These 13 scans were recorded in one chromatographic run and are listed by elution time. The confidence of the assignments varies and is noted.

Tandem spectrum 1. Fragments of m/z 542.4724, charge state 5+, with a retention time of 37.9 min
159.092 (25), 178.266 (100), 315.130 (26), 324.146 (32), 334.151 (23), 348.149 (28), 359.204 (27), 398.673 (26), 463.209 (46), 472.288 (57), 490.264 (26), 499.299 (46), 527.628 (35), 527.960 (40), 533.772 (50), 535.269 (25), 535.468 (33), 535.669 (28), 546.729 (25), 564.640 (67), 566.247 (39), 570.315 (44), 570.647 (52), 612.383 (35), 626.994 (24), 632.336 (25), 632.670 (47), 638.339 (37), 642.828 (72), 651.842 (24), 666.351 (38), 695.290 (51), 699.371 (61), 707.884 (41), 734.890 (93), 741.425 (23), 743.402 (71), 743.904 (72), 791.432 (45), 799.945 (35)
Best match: WHNQETGEQIAIKQC[Carbamidomethyl]RQELSPR (90%)
Ions assigned: 159.09 [imm. W], 315.13 [internal-GEQ], 324.15 [b2], 348.15 [b5(2+)], 359.20 [y3], 398.67 [b6(2+)], 472.29 [y4], 546.73 [b9-H2O(2+)], 566.25 [b4], 638.34 [y16(3+)], 642.83 [y10-NH3(2+)], 695.29 [b5], 699.37 [y11-NH3(2+)], 707.88 [y11(2+)], 734.89 [y12-NH3(2+)], 743.40 [y12(2+)], 743.90 [y12(2+) isotope], 791.43 [y13-NH3(2+)], 799.95 [y13(2+)]

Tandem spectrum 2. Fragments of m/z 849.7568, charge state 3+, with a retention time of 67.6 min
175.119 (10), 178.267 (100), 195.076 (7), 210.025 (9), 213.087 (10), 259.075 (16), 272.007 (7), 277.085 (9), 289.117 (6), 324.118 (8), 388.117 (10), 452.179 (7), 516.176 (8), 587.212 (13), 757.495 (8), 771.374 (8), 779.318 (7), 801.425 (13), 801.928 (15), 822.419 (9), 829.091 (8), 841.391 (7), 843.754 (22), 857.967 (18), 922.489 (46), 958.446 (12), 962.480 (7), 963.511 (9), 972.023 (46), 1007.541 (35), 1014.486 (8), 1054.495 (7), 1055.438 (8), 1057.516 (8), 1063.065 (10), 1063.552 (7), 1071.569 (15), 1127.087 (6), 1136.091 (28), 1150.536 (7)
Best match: EM[Oxidation]EQAVELC[Carbamidomethyl]GRENEVKLLVER (90%)
Ions assigned: 175.12 [y1], 213.09 [b2-CH4SO], 259.08 [b2-H2O], 277.09 [b2], 388.12 [b3-H2O], 516.18 [b4-H2O], 587.21 [b5-H2O], 757.50 [y6], 801.43 [y13(2+)], 801.93 [y13(2+) isotope], 843.75 [p-H2O(3+)], 857.97 [y14(2+)], 922.49 [y15(2+)], 963.51 [y16-NH3(2+)], 972.02 [y16(2+)], 1007.54 [y17(2+)], 1063.07 [y18-NH3(2+)], 1071.57 [y18(2+)], 1127.09 [y19-H2O(2+)], 1136.09 [y19(2+)]

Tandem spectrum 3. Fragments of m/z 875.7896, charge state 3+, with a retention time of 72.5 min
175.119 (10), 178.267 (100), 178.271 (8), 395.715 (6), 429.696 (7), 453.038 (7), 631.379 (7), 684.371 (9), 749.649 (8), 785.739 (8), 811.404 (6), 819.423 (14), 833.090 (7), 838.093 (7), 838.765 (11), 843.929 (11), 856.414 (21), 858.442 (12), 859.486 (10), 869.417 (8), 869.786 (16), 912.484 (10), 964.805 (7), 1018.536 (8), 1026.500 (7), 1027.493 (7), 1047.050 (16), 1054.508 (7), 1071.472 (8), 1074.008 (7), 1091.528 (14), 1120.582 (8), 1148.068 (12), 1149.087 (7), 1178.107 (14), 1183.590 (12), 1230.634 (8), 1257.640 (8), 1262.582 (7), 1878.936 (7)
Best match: LGTGGFGNVIRWHNQETGEQIAIK (90%)
Ions assigned: 819.42 [b15(2+)], 838.09 [y23(3+)], 859.49 [y8], 869.79 [p-H2O(3+)], 1018.54 [y17(2+)], 1027.49 [b19(2+)], 1047.05 [y18(2+)], 1091.53 [b20(2+)], 1120.58 [y19(2+)], 1148.07 [b21(2+)], 1149.09 [y20(2+)], 1183.59 [b22(2+)], 1230.63 [y11]

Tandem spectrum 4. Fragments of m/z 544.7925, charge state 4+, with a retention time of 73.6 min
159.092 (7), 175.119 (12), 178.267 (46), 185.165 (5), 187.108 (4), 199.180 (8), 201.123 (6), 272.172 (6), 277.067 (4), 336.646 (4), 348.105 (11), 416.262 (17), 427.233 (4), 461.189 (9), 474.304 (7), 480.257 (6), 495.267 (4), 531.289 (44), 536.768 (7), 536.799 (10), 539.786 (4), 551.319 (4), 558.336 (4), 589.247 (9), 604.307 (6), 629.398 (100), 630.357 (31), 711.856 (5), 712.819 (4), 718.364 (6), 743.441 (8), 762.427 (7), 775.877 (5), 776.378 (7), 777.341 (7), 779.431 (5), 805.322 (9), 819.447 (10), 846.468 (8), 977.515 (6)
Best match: LLVERM[Oxidation]M[Oxidation]ALQTDIVDLQR (90%)
Ions assigned: 175.12 [y1], 199.18 [a2], 416.26 [y3], 480.26 [y8(2+)], 531.29 [y4], 630.36 [y5], 743.44 [y6]

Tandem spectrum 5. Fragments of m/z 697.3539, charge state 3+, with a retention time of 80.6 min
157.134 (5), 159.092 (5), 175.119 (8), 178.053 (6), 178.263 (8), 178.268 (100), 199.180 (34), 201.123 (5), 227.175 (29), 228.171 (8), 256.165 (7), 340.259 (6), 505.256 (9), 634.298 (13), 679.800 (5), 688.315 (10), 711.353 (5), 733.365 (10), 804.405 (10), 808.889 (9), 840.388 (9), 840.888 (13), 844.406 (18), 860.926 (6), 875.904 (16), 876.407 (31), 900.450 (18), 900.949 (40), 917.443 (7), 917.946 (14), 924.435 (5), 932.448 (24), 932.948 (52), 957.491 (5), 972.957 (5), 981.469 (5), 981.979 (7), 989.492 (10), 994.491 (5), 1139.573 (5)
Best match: LLLAWREM[Oxidation]EQAVELC[Carbamidomethyl]GR (98%)
Ions assigned: 159.09 [imm. W], 175.12 [y1], 199.18 [a2], 227.18 [b2], 340.26 [b3], 505.26 [y4], 634.30 [y5], 733.37 [y6], 804.41 [y7], 840.39 [y13(2+)], 840.89 [y13(2+) isotope], 875.90 [y14(2+)], 876.41 [y14(2+) isotope]

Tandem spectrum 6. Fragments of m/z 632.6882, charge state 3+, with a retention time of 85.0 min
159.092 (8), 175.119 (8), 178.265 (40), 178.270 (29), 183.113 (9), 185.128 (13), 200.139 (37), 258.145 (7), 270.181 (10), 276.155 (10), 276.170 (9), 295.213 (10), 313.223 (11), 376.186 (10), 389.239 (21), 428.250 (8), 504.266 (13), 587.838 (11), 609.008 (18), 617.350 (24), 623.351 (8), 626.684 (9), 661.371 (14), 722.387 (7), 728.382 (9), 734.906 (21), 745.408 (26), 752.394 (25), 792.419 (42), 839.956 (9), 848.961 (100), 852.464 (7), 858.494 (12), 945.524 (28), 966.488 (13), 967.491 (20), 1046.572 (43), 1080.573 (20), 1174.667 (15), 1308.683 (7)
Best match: AKLDFFKTSIQIDLEK (99%)
Ions assigned: 183.11 [b2-NH3], 200.14 [b2], 258.15 [y2-H2O], 276.16 [y2], 276.17 [internal-FK], 295.21 [b3-H2O], 313.22 [b3], 376.19 [internal-LDF], 389.24 [y3], 428.25 [b4], 504.27 [y4], 587.84 [y10(2+)], 609.01 [y15(3+)], 617.35 [y5], 626.68 [p-H2O(3+)], 661.37 [y11(2+)], 722.39 [b6], 728.38 [y6-NH3], 734.91 [y12(2+)], 745.41 [y6], 792.42 [y13(2+)], 839.96 [y14-H2O(2+)], 848.96 [y14(2+)], 858.49 [y7], 945.52 [y8], 1046.57 [y9], 1174.67 [y10]

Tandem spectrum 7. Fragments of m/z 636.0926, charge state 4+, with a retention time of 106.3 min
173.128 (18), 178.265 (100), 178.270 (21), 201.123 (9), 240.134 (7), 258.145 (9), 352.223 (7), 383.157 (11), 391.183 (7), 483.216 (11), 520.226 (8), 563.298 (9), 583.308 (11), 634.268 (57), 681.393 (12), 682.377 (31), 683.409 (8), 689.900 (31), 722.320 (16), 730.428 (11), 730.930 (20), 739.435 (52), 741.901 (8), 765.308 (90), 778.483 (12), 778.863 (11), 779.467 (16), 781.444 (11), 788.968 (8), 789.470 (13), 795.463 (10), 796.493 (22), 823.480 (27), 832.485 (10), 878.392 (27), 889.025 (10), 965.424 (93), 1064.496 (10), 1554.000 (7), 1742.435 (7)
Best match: QKALELLPKVEEVVSLMNEDEK (90%)
Ions assigned: 173.13 [internal-SL-CO], 201.12 [internal-SL], 240.13 [b2-NH3], 258.15 [y2-H2O], 383.16 [y6(2+)], 391.18 [y3], 483.22 [y8(2+)], 520.23 [y4], 583.31 [internal-PKVEE], 634.27 [y5], 681.39 [b12-NH3(2+)], 682.38 [internal-PKVEEV], 683.41 [b6], 689.90 [b12(2+)], 730.43 [b13-H2O(2+)], 739.44 [b13(2+)], 765.31 [y6], 778.48 [b7-H2O], 779.47 [b7-NH3], 788.97 [b14(2+)], 789.47 [b14(2+) isotope], 796.49 [b7], 823.48 [b15-H2O(2+)], 832.49 [b15(2+)], 878.39 [y7], 889.03 [b16(2+)], 965.42 [y8], 1064.50 [y9]

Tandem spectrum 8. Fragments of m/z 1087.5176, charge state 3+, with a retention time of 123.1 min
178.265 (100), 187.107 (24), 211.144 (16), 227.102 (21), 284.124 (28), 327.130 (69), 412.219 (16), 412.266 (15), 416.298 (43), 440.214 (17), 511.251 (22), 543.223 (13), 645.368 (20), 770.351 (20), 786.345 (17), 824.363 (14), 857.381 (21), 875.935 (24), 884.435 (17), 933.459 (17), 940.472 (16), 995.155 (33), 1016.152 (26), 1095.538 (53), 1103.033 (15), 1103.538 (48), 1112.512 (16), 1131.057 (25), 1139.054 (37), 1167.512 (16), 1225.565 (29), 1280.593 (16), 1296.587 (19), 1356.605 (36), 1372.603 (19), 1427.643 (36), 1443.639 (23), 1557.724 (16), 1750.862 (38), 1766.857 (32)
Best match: DVPEGM[Oxidation]QNLAPNDLPLLAMEYC[Carbamidomethyl]QGGDLRK (90%)
Ions assigned: 187.11 [a2], 284.12 [internal-PEG], 327.13 [internal-PND], 416.30 [y3], 440.21 [internal-PNDL], 645.37 [y6], 875.94 [y15(2+)], 933.46 [y8], 1016.15 [y27(3+)], 1095.54 [y19(2+)], 1131.06 [y20(2+)], 1225.57 [y10], 1356.61 [y11], 1427.64 [y12], 1557.72 [b28(2+)], 1750.86 [y15]

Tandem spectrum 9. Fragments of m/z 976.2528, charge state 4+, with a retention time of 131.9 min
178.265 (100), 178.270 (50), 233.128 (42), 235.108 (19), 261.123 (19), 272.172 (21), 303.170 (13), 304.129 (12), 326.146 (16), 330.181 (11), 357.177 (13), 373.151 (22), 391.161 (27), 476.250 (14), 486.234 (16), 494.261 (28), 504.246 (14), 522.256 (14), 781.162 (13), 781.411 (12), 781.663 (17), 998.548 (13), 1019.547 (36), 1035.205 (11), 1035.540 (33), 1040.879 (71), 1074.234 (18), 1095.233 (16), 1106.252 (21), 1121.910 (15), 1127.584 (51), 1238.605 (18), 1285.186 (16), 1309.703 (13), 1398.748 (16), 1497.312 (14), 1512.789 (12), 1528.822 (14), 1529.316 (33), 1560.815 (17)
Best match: FSSSLPYPNNLNSVLAERLEKWLQLM[Oxidation]LM[Oxidation]WHPR (55%)
Ions assigned: 235.11 [b2], 272.17 [y2], 304.13 [b3-H2O], 326.15 [internal-PNN], 391.16 [b4-H2O], 494.26 [a5], 504.25 [b5-H2O], 522.26 [b5], 1040.88 [y25(3+)], 1095.23 [y26(3+)], 1127.58 [y27(3+)], 1528.82 [y25-CH4SO(2+)], 1529.32 [y25-CH4SO(2+) isotope], 1560.82 [y25(2+)]

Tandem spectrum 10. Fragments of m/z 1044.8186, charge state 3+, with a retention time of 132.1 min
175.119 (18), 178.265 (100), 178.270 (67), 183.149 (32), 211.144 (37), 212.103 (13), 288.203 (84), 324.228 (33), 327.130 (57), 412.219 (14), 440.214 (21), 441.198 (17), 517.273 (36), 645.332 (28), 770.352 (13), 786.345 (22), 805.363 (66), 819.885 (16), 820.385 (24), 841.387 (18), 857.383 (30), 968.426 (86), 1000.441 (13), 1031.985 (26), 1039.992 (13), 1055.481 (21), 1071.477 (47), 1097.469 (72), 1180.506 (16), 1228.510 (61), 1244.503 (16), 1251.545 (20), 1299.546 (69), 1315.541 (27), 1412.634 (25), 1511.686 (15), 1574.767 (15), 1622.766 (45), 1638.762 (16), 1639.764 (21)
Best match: DVPEGM[Oxidation]QNLAPNDLPLLAMEYC[Carbamidomethyl]QGGDLR (99%)
Ions assigned: 175.12 [y1], 183.15 [internal-LP-CO], 211.14 [internal-LP], 212.10 [internal-PN], 288.20 [y2], 324.23 [internal-LPL], 327.13 [internal-PND], 440.21 [internal-PNDL], 441.20 [b4], 517.27 [y5], 645.33 [y6], 805.36 [y7], 968.43 [y8], 1000.44 [b9], 1071.48 [b10], 1097.47 [y9], 1228.51 [y10], 1299.55 [y11], 1412.63 [y12], 1622.77 [y14]

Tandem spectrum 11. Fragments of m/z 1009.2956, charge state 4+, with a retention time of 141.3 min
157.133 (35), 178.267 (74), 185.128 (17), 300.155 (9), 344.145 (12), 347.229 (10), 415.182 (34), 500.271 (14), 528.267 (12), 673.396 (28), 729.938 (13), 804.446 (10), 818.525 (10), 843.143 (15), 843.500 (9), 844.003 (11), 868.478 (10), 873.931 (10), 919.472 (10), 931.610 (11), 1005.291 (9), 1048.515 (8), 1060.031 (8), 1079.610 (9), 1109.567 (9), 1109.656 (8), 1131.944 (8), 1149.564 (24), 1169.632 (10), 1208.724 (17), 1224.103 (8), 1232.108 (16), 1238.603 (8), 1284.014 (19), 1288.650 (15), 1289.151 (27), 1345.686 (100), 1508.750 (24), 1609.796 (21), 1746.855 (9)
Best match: ALDDILNLKLVHILNMVTGTIHTYPVTEDESLQSLK (99%)
Ions assigned: 157.13 [a2], 185.13 [b2], 300.16 [b3], 344.15 [internal-LDD], 347.23 [y3], 415.18 [b4], 500.27 [a5], 528.27 [b5], 673.40 [b12(2+)], 729.94 [b13(2+)], 804.45 [y7], 843.50 [b15(2+)], 844.00 [b15(2+) isotope], 868.48 [b8], 873.93 [y15(2+)], 919.47 [y8], 1048.52 [y9], 1060.03 [y19(2+)], 1079.61 [b20-NH3(2+)], 1109.57 [y20(2+)], 1109.66 [b10], 1131.94 [y30(3+)], 1149.56 [y10], 1169.63 [y31(3+)], 1208.72 [b11], 1232.11 [y22(2+)], 1284.01 [y34(3+)], 1288.65 [y23(2+)], 1289.15 [y23(2+) isotope], 1345.69 [y12], 1508.75 [y13], 1609.80 [y14], 1746.86 [y15]

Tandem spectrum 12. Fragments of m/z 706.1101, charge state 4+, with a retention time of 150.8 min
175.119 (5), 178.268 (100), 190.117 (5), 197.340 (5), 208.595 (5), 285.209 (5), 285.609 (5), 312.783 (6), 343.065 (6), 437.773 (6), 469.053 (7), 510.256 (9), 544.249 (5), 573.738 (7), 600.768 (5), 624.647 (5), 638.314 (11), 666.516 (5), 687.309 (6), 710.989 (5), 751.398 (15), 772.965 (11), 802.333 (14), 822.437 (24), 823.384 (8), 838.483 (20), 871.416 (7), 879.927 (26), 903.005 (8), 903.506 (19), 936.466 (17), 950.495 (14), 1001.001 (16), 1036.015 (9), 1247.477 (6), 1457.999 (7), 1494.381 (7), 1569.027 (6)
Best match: DQRTEGDSQEMVRLLLQAIQSFEK (99%)
Ions assigned: 510.26 [y4], 573.74 [b10(2+)], 624.65 [b16(3+)], 638.31 [y5], 687.31 [b6], 751.40 [y6], 772.97 [y13(2+)], 802.33 [b7], 822.44 [y7], 823.38 [b14(2+)], 838.48 [y14(2+)], 871.42 [b15-NH3(2+)], 879.93 [b15(2+)], 903.01 [y15(2+)], 936.47 [b16(2+)], 950.50 [y8], 1036.02 [b18(2+)]

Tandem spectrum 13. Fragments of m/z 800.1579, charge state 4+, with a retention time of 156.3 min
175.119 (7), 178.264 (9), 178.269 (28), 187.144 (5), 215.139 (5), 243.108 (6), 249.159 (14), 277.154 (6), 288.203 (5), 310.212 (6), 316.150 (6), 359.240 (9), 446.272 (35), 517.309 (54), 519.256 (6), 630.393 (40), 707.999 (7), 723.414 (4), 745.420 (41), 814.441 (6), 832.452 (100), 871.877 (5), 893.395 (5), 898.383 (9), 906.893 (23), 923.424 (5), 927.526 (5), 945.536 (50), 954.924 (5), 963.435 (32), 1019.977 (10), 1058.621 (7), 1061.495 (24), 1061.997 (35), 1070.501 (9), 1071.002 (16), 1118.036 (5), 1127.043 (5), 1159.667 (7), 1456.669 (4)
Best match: YLNQFENC[Carbamidomethyl]C[Carbamidomethyl]GLREGAILTLLSDIASALR (99%)
Ions assigned: 175.12 [y1], 187.14 [internal-LT-CO], 215.14 [internal-LT], 243.11 [internal-NQ], 249.16 [a2], 277.15 [b2], 288.20 [y2], 316.15 [internal-LSD], 359.24 [y3], 446.27 [y4], 517.31 [y5], 519.26 [b4], 630.39 [y6], 745.42 [y7], 814.44 [y8-H2O], 832.45 [y8], 898.38 [b15-NH3(2+)], 906.89 [b15(2+)], 927.53 [y9-H2O], 945.54 [y9], 954.92 [b16-NH3(2+)], 963.44 [b16(2+)], 1019.98 [b17(2+)], 1058.62 [y10], 1061.50 [b18-H2O(2+)], 1062.00 [b18-NH3(2+)], 1070.50 [b18(2+)], 1071.00 [b18(2+) isotope], 1118.04 [b19-H2O(2+)], 1127.04 [b19(2+)], 1159.67 [y11]

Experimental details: Biological source: Homo sapiens. Monomeric IKKbeta incubated with an IkBalpha peptide, crosslinked with EDC (zero-length) or BS3 (amine-reactive), digested and analysed on an Orbitrap Fusion Lumos for crosslink identification. The sample: material: recombinant IKKbeta with IkBalpha peptide. The proteins underwent trypsin digestion. Analysis was carried out on Orbitrap Fusion Lumos.